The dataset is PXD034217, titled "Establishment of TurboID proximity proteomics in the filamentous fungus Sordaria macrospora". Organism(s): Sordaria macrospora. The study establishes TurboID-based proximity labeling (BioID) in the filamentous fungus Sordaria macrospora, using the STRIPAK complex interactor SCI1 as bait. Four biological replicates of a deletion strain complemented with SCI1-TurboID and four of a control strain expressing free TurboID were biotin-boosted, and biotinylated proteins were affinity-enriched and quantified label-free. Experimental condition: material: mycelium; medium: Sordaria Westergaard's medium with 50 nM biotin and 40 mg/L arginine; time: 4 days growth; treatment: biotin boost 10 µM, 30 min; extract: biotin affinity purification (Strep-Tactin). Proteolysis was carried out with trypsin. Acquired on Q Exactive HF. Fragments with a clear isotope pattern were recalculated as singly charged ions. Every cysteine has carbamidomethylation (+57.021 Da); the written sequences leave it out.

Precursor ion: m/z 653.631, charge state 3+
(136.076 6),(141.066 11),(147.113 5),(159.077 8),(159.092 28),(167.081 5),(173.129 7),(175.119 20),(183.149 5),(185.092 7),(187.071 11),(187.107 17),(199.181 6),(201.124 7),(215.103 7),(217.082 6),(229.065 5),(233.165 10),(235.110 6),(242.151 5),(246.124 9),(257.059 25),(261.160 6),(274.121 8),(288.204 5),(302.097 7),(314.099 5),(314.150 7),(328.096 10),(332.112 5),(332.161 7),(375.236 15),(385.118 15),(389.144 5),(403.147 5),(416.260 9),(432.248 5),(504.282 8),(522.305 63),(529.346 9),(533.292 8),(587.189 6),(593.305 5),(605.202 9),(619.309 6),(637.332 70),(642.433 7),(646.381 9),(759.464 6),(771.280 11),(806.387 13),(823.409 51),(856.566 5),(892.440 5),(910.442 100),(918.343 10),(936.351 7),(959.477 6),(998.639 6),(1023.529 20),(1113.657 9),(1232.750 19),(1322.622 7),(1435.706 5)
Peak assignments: 159.077 [a2]; 159.092 [imm W]; 167.081 [int SP-H2O]; 173.129 [int LS-CO]; 175.119 [y1]; 185.092 [int SP]; 187.071 [b2]; 201.124 [int LS]; 217.082 [int DT]; 233.165 [int FL-CO]; 235.110 [int SF]; 246.124 [int SW-CO]; 261.160 [int FL]; 274.121 [int SW]; 288.204 [y2]; 302.097 [b3]; 314.150 [int PSF-H2O]; 332.161 [int PSF]; 375.236 [y3]; 389.144 [int SWD]; 403.147 [b4]; 522.305 [y4]; 587.189 [b6-H2O]; 605.202 [b6]; 637.332 [y5]; 771.280 [b8-H2O]; 806.387 [y6-NH3]; 823.409 [y6]; 892.440 [y7-H2O]; 910.442 [y7]; 918.343 [b9-H2O]; 936.351 [b9]; 1023.529 [y8]
Sequence: ADDTDSPSFLSWDFSLR
Probability: 0.99
PTMs: none
Theoretical neutral mass: 1957.8694 Da
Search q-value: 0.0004
Protein: Biotin carboxylase (SMACR_09567, A0A8S8ZG96)
Position in protein: 1116-1132
Organism: Sordaria macrospora
Observed mass: 1957.871 Da